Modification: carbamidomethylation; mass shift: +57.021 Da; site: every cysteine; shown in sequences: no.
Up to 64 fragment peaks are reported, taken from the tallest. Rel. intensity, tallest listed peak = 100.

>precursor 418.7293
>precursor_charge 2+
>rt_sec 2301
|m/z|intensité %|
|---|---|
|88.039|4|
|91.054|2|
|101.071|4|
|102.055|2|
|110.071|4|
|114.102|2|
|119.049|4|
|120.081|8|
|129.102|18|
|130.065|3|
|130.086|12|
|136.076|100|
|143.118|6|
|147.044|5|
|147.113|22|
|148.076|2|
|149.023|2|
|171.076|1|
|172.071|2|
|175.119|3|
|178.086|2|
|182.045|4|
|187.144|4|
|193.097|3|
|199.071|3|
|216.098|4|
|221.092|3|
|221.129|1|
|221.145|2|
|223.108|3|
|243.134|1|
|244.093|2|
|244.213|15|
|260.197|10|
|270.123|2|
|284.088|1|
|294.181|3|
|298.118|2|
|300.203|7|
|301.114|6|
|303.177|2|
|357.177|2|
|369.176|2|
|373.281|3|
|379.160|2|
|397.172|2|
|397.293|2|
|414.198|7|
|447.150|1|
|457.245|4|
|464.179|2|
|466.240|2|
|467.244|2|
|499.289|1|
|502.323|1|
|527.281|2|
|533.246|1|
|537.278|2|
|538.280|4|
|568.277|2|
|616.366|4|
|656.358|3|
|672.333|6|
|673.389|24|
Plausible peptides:
* YGNELIK 0.99
Modified residues: none
Formula: C38H61N9O12
Theoretical neutral mass: 835.4440 Da
Mass error: +0.1 ppm
Bond coverage: 6 of 6
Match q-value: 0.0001
Source protein: T-complex protein 1 subunit alpha (EHI_155220, C4LW75)
Matched peaks: y1 147.113, y2 260.197, y3 373.281, y4 502.323, y5 616.366, y6 673.389, b2 221.092, b4 464.179, y1-H2O 129.102, y1-NH3 130.086, y6-NH3 656.358, b4-NH3 447.150, b6-H2O 672.333, a2 193.097, int(GN) 172.071, int(NE-CO) 216.098, int(EL) 243.134, int(NE) 244.093, int(GNE) 301.114, int(NEL) 357.177, int(GNEL) 414.198, immonium E 102.055, immonium Y 136.076

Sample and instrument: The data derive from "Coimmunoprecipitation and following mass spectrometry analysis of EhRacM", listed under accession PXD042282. Sample from Entamoeba histolytica HM-1:IMSS. Experimental condition: strain: HM-1:IMSS; material: trophozoites; genotype: HA-EhRacM overexpression; treatment: DSP crosslinking; medium: BIS medium; extract: anti-HA co-immunoprecipitation eluate. The proteins had been digested by trypsin. The measurements were made on Orbitrap Fusion Lumos.